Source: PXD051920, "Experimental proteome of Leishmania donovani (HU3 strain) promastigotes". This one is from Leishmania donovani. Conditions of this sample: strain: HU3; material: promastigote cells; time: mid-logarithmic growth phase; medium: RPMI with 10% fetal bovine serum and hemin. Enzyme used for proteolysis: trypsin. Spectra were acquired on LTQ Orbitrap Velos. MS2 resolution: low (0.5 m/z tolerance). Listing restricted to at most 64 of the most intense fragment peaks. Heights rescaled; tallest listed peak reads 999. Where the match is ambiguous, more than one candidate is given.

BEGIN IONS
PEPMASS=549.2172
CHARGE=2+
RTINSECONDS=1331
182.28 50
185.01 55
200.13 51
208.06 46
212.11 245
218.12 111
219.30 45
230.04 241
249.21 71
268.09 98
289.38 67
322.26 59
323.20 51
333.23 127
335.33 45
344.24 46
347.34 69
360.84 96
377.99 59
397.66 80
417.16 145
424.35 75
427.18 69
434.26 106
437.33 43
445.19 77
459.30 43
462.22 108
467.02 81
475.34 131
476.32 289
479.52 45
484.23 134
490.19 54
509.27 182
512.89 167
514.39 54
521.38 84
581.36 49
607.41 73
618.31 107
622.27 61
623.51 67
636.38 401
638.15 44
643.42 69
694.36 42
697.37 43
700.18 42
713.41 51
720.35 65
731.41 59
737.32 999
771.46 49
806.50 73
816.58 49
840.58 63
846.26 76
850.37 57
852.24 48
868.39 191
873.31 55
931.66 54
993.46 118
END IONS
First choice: DNMTC[Carbamidomethyl]EEAK
Est. probability: 99%
Other contenders: none
Formula: C41H68N12O19S2
Precursor mass error: +3.0 ppm
Matched intensity: 50%
Source protein: Proteasome subunit beta (CGC20_14810, A0A3Q8IVH0)
Taxon: Leishmania donovani
Observed mass: 1096.420 Da
Residues the ladder does not order: D1-N2, A8-K9
Peaks accounted for:
y2 218.12
y3 347.34
y4 476.32
y5 636.38
y6 737.32
y7 868.39
b2 230.04
b4 462.22
b5 622.27
y2-H2O 200.13
y4-NH3 459.30
y5-H2O 618.31
y6-NH3 720.35
y7-H2O 850.37
b2-H2O 212.11
b3-NH3 344.24
b4-NH3 445.19
a3 333.23